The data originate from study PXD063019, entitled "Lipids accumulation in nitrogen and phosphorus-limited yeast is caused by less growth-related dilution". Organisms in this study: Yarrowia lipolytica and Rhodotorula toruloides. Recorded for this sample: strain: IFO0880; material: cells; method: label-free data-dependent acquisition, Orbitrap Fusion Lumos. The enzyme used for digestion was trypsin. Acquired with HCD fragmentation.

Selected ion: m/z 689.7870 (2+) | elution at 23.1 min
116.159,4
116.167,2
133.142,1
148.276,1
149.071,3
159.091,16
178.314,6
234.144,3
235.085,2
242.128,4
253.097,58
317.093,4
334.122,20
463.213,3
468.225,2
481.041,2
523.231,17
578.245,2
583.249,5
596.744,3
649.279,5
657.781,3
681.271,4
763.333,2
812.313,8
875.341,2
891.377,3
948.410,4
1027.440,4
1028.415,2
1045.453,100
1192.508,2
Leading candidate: WM[+15.9949]PGGANADGGDSK
Reliability: high, 99%
PTMs: oxidation on M2
Calculated mass: 1377.5619 Da
Precursor error: -1.8 ppm
Matched intensity: 65%
Backbone bonds with an ion: 9 of 13
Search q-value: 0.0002
Neutral mass: 1377.559 Da
Residues whose order the peaks leave open: G5-A6, G10-D12, S13-K14
What each peak is: y2 (234.144), y5 (463.213), y6 (578.245), y7 (649.279), y8 (763.333), y10 (891.377), y11 (948.410), y12 (1045.453), y12^2+ (523.231), y13 (1192.508), y13^2+ (596.744), b2 (334.122), y12-H2O (1027.440), y12-NH3 (1028.415), precursor-NH3^2+ (681.271), immonium W (159.091)